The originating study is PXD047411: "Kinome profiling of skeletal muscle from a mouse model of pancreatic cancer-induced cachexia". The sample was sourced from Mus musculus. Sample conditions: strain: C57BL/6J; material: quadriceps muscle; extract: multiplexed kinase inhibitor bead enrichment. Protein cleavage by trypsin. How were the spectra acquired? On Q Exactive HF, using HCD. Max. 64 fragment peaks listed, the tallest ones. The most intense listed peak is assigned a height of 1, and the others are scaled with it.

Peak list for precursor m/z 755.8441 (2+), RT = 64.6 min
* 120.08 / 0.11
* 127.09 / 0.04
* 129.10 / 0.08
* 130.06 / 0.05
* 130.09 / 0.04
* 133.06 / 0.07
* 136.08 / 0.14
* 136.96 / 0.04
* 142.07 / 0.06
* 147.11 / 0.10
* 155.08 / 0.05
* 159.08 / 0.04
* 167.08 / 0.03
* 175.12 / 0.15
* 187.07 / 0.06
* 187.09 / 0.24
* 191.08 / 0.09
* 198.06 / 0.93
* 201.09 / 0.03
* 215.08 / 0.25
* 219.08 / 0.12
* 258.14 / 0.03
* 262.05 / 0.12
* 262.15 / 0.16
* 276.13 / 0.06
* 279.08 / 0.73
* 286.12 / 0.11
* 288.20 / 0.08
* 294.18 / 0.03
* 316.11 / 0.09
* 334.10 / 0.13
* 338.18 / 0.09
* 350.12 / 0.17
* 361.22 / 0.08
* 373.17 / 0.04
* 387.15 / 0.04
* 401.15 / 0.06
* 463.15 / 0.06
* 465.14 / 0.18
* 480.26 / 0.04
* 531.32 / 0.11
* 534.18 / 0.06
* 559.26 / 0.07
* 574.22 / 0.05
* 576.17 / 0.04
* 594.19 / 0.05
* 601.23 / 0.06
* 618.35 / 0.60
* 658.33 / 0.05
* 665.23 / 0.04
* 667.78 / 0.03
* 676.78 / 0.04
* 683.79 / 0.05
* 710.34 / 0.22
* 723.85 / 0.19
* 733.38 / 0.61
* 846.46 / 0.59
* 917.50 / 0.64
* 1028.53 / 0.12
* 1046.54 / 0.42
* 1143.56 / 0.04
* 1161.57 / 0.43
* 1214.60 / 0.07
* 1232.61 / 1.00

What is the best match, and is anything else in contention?
- MM(ox)ADEALDSGLVSR	85%
- M(ox)MADEALDSGLVSR	15%
Same sequence; the site is what is uncertain.

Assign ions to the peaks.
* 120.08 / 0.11 [none]
* 127.09 / 0.04 [none]
* 129.10 / 0.08 [none]
* 130.06 / 0.05 [none]
* 130.09 / 0.04 [none]
* 133.06 / 0.07 [none]
* 136.08 / 0.14 [none]
* 136.96 / 0.04 [none]
* 142.07 / 0.06 [none]
* 147.11 / 0.10 [none]
* 155.08 / 0.05 [none]
* 159.08 / 0.04 [int AD-CO]
* 167.08 / 0.03 [none]
* 175.12 / 0.15 [y1]
* 187.07 / 0.06 [int AD]
* 187.09 / 0.24 [none]
* 191.08 / 0.09 [int M(ox)A-CO]
* 198.06 / 0.93 [none]
* 201.09 / 0.03 [int EA]
* 215.08 / 0.25 [b2-CH4SO]
* 219.08 / 0.12 [int M(ox)A]
* 258.14 / 0.03 [int SGL]
* 262.05 / 0.12 [none]
* 262.15 / 0.16 [y2]
* 276.13 / 0.06 [none]
* 279.08 / 0.73 [b2]
* 286.12 / 0.11 [b3-CH4SO]
* 288.20 / 0.08 [none]
* 294.18 / 0.03 [none]
* 316.11 / 0.09 [int ADE]
* 334.10 / 0.13 [int M(ox)AD]
* 338.18 / 0.09 [none]
* 350.12 / 0.17 [b3]
* 361.22 / 0.08 [y3]
* 373.17 / 0.04 [int LDSG]
* 387.15 / 0.04 [int ADEA]
* 401.15 / 0.06 [b4-CH4SO]
* 463.15 / 0.06 [int M(ox)ADE]
* 465.14 / 0.18 [b4]
* 480.26 / 0.04 [none]
* 531.32 / 0.11 [y5]
* 534.18 / 0.06 [none]
* 559.26 / 0.07 [none]
* 574.22 / 0.05 [none]
* 576.17 / 0.04 [b5-H2O]
* 594.19 / 0.05 [b5]
* 601.23 / 0.06 [b6-CH4SO]
* 618.35 / 0.60 [y6]
* 658.33 / 0.05 [none]
* 665.23 / 0.04 [b6]
* 667.78 / 0.03 [none]
* 676.78 / 0.04 [none]
* 683.79 / 0.05 [none]
* 710.34 / 0.22 [none]
* 723.85 / 0.19 [prec-CH4SO^2]
* 733.38 / 0.61 [y7]
* 846.46 / 0.59 [y8]
* 917.50 / 0.64 [y9]
* 1028.53 / 0.12 [y10-H2O]
* 1046.54 / 0.42 [y10]
* 1143.56 / 0.04 [y11-H2O]
* 1161.57 / 0.43 [y11]
* 1214.60 / 0.07 [y12-H2O]
* 1232.61 / 1.00 [y12]